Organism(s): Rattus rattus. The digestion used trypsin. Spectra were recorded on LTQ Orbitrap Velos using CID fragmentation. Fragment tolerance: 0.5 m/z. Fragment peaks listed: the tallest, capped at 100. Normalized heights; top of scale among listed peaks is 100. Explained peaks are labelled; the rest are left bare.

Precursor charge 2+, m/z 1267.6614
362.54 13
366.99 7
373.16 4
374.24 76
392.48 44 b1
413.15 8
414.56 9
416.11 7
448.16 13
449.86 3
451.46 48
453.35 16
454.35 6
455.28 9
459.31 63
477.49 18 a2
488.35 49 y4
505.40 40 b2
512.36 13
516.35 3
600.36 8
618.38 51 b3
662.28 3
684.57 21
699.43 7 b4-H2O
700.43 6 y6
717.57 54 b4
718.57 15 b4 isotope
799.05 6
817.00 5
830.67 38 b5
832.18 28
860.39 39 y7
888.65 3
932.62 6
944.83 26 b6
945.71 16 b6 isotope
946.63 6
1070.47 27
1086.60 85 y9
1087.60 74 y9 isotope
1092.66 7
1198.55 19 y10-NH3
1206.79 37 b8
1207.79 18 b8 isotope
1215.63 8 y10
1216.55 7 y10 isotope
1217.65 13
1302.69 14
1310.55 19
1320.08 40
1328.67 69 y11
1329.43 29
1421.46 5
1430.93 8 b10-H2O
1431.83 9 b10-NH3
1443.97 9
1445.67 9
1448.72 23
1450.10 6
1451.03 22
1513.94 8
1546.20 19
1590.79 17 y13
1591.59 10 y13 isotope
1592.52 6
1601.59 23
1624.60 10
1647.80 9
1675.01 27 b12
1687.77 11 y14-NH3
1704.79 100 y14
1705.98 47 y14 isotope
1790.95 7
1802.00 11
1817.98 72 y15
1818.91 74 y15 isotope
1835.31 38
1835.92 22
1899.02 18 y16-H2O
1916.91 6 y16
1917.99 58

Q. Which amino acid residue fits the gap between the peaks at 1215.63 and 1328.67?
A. A difference of 113.04 is observed; it matches leucine or isoleucine (L/I), residue mass 113.08.

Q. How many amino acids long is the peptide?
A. Length: 19 residues.

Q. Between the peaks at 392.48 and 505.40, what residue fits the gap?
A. gap=112.92; residue=leucine or isoleucine (L/I); residue mass=113.08

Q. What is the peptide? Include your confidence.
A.
1. (itraq8)-SLLVINFDLEPEC(cam)PDAELR (near certain)

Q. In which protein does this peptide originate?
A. A-kinase anchor protein SPHKAP (Sphkap, P0C6C0, Rattus norvegicus), residues 1590 to 1608.